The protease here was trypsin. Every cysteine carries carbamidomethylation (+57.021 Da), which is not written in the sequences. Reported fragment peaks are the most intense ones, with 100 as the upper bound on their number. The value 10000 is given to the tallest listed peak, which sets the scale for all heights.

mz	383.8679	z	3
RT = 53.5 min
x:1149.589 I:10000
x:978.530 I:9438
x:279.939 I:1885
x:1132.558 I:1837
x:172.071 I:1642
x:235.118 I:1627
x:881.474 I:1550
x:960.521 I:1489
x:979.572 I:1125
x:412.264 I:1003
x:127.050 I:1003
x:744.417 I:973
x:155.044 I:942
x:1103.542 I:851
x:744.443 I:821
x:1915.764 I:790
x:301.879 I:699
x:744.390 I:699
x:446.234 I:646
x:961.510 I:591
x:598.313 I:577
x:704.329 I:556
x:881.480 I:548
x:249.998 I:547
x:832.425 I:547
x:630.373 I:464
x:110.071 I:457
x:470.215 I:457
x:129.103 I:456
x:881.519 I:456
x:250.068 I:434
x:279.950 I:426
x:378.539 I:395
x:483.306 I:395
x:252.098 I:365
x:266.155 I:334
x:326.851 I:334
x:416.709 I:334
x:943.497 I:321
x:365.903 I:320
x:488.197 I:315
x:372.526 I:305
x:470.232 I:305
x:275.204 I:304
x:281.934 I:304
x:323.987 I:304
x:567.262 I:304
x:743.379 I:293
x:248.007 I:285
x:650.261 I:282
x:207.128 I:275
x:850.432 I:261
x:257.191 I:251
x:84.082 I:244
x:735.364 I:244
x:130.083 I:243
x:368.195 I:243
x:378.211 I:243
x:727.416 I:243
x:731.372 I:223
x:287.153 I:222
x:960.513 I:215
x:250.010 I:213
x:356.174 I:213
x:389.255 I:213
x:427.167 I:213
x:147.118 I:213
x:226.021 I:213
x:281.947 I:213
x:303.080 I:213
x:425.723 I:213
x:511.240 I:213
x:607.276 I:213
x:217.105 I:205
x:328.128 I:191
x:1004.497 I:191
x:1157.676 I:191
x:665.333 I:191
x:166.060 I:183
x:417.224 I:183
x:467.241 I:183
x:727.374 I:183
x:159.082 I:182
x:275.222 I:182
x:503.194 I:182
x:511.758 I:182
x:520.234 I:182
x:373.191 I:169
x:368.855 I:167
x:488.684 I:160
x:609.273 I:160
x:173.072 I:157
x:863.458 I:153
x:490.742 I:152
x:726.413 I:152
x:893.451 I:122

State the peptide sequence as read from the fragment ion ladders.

Converting the precursor at m/z 383.8679 (3+) to neutral mass gives 1148.582 Da.

y ions read from the C-terminal end; the starting point is water plus a proton (19.018):
y2 275.204: +256.186 = perhaps K + K
y3 412.264: +137.060 = H
y4 483.306: +71.042 = A
y5 630.373: +147.067 = F
y6 744.417: +114.044 = N
y7 881.474: +137.057 = H
y8 978.530: +97.056 = P
Delta (MH+ - last y): 171.06 = possibly G + N (order not shown)

b series from the N-terminal end, starting value H+ (1.007):
b2 172.071: +171.064 = possibly G + N (order not shown)
b? 520.234: +348.163 = unidentified residues

Together the steps give <gap 171.064>PHNFAH<gap 256.186>, with each open stretch written as its mass.

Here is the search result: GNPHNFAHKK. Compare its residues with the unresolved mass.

GN weighs 171.064, for the gap of 171.064.
KK weighs 256.190, for the gap of 256.186.
Peptide mass: 1148.584 Da (calculated).

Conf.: 0.99
Assigned peaks: y2 (275.204), y3 (412.264), y4 (483.306), y5 (630.373), y6 (744.417), y7 (881.474), y8 (978.530), b2 (172.071), b5 (520.234), y1-H2O (129.103), y6-NH3 (727.374), y8-NH3 (961.510), b2-NH3 (155.044), b3-NH3 (252.098), b5-NH3 (503.194), b6-NH3 (650.261), precursor (1149.589), int(FAH) (356.174), int(HNFA) (470.215), int(PHNFAH) (704.329), Imm-K-NH3 (84.082), Imm-H (110.071), b2 13C (173.072)